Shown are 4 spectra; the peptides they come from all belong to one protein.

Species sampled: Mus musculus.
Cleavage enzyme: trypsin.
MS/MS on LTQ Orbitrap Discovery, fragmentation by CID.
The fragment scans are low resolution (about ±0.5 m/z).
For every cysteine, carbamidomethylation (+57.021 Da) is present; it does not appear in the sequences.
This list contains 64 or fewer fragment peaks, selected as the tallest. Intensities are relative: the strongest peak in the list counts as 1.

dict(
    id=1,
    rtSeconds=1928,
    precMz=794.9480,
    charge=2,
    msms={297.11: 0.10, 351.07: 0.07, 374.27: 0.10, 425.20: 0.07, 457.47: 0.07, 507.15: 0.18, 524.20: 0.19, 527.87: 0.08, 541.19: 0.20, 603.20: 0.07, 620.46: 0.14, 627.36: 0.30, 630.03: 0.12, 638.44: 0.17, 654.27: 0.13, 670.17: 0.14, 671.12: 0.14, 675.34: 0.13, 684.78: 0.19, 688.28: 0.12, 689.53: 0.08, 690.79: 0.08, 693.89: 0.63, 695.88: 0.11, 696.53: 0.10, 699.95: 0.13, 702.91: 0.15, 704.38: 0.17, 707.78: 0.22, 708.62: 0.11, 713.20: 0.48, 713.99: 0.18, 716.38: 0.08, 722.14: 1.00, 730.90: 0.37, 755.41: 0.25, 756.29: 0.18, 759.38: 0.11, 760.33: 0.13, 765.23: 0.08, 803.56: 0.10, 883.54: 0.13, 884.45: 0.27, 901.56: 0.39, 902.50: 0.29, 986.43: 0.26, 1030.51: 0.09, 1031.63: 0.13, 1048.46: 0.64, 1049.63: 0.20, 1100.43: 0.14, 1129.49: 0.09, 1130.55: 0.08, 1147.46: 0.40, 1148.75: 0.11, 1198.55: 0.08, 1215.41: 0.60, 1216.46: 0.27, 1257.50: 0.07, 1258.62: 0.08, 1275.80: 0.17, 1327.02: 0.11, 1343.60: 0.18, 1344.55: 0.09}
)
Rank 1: GQQQVFKGLNDKVK
Certainty: 99%
Competing matches: none
Explained peaks: {"374.27": "y3", "603.20": "y5", "716.38": "y6", "901.56": "y8", "1048.46": "y9", "1147.46": "y10", "1275.80": "y11", "638.44": "y11++", "541.19": "b5", "688.28": "b6", "986.43": "b9", "1100.43": "b10", "1215.41": "b11", "1343.60": "b12", "722.14": "b13++", "755.41": "y7-H2O", "884.45": "y8-NH3", "1030.51": "y9-H2O", "1129.49": "y10-H2O", "1257.50": "y11-H2O", "1258.62": "y11-NH3", "297.11": "b3-NH3", "425.20": "b4-NH3", "524.20": "b5-NH3", "670.17": "b6-H2O", "671.12": "b6-NH3", "1198.55": "b11-NH3", "902.50": "y8 isotope", "1049.63": "y9 isotope", "1130.55": "y10-H2O isotope", "1216.46": "b11 isotope", "1344.55": "b12 isotope"}

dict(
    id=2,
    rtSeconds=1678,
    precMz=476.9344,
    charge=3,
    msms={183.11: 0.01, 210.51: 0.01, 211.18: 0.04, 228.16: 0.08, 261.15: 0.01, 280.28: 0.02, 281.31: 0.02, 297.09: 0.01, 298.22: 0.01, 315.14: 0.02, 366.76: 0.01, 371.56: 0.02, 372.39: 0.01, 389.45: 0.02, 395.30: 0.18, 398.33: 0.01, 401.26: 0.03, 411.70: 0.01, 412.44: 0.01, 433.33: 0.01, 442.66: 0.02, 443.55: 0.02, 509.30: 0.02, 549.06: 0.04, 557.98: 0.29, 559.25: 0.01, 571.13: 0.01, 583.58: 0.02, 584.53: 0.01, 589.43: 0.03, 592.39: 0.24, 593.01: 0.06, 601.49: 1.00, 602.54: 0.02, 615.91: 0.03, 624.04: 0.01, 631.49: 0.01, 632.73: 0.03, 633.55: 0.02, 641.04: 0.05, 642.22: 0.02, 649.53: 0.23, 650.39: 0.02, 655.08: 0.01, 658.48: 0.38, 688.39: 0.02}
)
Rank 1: INSPNSKVNTLNK
Certainty: 99%
Competing matches: none
Explained peaks: {"589.43": "y5", "688.39": "y6", "557.98": "y10++", "601.49": "y11++", "658.48": "y12++", "228.16": "b2", "315.14": "b3", "592.39": "y11-H2O++", "649.53": "y12-H2O++", "211.18": "b2-NH3", "395.30": "b4-NH3 or y11-H2O+++"}

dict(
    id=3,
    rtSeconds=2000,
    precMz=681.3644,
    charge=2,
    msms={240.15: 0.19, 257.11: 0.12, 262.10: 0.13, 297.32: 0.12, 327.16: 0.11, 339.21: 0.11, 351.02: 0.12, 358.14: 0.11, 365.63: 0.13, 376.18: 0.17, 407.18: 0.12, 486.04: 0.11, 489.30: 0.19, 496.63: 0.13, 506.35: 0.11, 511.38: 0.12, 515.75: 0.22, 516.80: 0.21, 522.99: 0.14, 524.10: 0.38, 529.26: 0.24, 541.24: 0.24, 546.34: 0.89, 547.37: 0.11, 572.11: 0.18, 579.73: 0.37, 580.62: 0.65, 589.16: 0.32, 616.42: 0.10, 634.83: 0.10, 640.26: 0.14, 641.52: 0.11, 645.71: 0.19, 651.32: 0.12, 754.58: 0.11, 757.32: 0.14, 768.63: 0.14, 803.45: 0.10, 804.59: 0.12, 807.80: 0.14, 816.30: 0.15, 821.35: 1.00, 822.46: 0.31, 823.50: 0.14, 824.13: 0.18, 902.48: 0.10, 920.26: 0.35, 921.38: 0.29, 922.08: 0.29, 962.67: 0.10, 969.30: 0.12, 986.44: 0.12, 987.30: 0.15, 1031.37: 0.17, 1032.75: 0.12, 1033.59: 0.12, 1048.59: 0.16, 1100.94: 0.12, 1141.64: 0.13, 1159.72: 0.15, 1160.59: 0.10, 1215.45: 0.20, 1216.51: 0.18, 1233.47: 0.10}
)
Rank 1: GQQQVFKGLNDK
Certainty: 99%
Competing matches: none
Explained peaks: {"262.10": "y2", "376.18": "y3", "489.30": "y4", "546.34": "y5", "821.35": "y7", "920.26": "y8", "1048.59": "y9", "589.16": "y10++", "541.24": "b5", "816.30": "b7", "986.44": "b9", "1215.45": "b11", "358.14": "y3-H2O", "529.26": "y5-NH3", "803.45": "y7-H2O", "902.48": "y8-H2O", "524.10": "b5-NH3", "547.37": "y5 isotope", "822.46": "y7 isotope", "1216.51": "b11 isotope"}

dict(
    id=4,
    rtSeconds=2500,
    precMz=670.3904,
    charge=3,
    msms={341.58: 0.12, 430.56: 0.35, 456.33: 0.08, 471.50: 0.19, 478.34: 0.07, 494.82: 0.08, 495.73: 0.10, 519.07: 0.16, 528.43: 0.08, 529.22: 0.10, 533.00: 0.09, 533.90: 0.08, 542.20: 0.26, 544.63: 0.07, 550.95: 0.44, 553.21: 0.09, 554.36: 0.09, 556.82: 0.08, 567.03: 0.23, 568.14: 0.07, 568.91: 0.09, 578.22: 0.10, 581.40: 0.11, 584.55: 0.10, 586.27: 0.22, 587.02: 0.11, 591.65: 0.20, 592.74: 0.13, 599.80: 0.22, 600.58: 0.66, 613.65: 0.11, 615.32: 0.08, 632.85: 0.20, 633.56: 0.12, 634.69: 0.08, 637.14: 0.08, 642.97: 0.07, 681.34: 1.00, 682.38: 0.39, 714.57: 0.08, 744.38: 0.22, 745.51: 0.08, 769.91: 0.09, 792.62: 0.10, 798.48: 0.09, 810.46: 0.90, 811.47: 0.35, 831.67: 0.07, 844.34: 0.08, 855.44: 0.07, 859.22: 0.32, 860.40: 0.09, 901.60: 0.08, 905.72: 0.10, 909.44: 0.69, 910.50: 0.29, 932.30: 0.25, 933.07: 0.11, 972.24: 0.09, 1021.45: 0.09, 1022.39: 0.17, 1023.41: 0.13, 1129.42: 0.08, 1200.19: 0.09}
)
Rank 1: AKKM[+15.9949]GLVDQLVEPLGPGIK
Certainty: 99%
Competing matches: none
Explained peaks: {"681.34": "y7", "810.46": "y8", "909.44": "y9", "1022.39": "y10", "633.56": "y12++", "905.72": "y17++", "744.38": "b7", "859.22": "b8", "430.56": "b8++", "550.95": "b10++", "600.58": "b11++", "769.91": "b14++", "798.48": "b15++", "932.30": "b18++", "682.38": "y7 isotope", "745.51": "b7 isotope", "811.47": "y8 isotope", "860.40": "b8 isotope", "910.50": "y9 isotope", "1023.41": "y10 isotope"}

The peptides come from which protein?
Trifunctional enzyme subunit alpha, mitochondrial (Hadha, Q8BMS1).

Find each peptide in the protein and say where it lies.
INSPNSKVNTLNK (54-66), AKKMGLVDQLVEPLGPGIK (212-230), GQQQVFKGLNDK (400-411), GQQQVFKGLNDKVK (400-413).

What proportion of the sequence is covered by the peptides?
They cover 46 of 763 residues (6%).